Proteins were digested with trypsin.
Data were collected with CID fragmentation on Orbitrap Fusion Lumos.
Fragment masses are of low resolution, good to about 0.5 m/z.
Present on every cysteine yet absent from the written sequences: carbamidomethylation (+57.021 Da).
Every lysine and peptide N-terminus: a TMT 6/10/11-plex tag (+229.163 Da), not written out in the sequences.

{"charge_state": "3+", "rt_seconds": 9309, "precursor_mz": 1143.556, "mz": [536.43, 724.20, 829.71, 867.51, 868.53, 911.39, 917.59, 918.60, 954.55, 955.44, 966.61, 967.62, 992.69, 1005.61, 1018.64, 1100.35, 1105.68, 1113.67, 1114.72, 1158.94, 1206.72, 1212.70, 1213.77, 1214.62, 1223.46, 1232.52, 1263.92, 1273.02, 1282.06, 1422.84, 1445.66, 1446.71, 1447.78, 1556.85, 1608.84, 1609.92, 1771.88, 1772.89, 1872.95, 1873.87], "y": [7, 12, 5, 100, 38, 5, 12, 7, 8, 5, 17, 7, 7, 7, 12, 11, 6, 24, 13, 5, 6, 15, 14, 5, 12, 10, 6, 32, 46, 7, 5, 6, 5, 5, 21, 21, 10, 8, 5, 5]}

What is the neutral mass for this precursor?
Subtract 1.00728 from the m/z and multiply the result by 3: 3427.646 Da.

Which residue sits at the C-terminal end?
K, that is, lysine.

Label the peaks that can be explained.
y2 (536.43), y5 (867.51), y6 (966.61), y7 (1113.67), y8 (1212.70), y13(2+) (829.71), b6 (917.59), b7 (1018.64), b8 (1105.68), b9 (1206.72), b11 (1422.84), b13 (1608.84), b14 (1771.88), b15 (1872.95), b21(2+) (1232.52), b22(2+) (1282.06), b19-H2O(2+) (1100.35), b21-H2O(2+) (1223.46), b22-H2O(2+) (1273.02), y5 iso1 (868.53), b6 iso1 (918.60), y6 iso1 (967.62), y7 iso1 (1114.72), b13 iso1 (1609.92), b14 iso1 (1772.89), b15 iso1 (1873.87)

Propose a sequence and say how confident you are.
{"SQTEEITSTTDSVYTGGTEVM[Oxidation]VPSFCK": "99%"}